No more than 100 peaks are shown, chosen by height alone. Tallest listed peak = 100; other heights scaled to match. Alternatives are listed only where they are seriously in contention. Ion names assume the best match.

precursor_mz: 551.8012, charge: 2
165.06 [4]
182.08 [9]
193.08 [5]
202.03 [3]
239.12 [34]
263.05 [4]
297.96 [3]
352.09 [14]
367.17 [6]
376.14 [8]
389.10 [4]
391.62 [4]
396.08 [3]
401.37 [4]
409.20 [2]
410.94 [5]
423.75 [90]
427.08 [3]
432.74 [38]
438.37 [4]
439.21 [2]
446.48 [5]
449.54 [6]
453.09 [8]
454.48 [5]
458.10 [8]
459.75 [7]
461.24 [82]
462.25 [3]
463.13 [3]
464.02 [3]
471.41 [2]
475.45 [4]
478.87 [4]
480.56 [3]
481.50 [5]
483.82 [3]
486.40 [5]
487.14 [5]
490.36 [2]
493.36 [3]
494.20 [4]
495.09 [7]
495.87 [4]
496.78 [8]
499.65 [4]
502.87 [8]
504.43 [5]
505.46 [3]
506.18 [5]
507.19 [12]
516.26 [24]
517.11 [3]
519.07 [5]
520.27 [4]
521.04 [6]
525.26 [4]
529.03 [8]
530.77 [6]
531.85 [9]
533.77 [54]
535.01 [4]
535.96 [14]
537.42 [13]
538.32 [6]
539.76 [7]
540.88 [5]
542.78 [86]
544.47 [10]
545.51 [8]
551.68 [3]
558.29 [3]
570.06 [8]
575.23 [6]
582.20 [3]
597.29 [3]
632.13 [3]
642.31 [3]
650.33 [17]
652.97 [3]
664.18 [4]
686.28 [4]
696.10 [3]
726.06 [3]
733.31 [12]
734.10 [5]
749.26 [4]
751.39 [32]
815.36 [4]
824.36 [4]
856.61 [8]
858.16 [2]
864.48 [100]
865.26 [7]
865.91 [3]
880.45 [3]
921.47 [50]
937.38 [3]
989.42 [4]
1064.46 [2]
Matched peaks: 182.08 y1 +Y; 239.12 y2 +G; 352.09 y3 +I; 537.42 b3 +[+229.1629]-SGY; 650.33 b4 +I; 751.39 b5 +T; 864.48 b6 +I; 921.47 b7 +G; 733.31 b5-H2O; 542.78 parent-H2O++; 538.32 b3 iso1
First choice: [+229.1629]-SGYITIGY (prob. 98%)
Theoretical neutral mass: 1101.5909 Da; Error: -2.8 ppm; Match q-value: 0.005; Source protein: Potassium channel tetramerization domain containing 12 (Kctd12, A0A8I5Y7I2); Location: 209-216; Organism: Rattus norvegicus; Order not fixed by the main ion series: S1-Y3

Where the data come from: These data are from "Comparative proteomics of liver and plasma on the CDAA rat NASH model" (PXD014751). Sample: Rattus norvegicus. The sample: strain: Han Wistar (RjHan:WI); time: 12 weeks on diet; diet: CDAA and CSAA animals mixed in one TMT plex. Digested with trypsin. Fragmentation was carried out by CID, with Orbitrap Fusion Lumos as the instrument. MS2 resolution: low (0.5 m/z tolerance).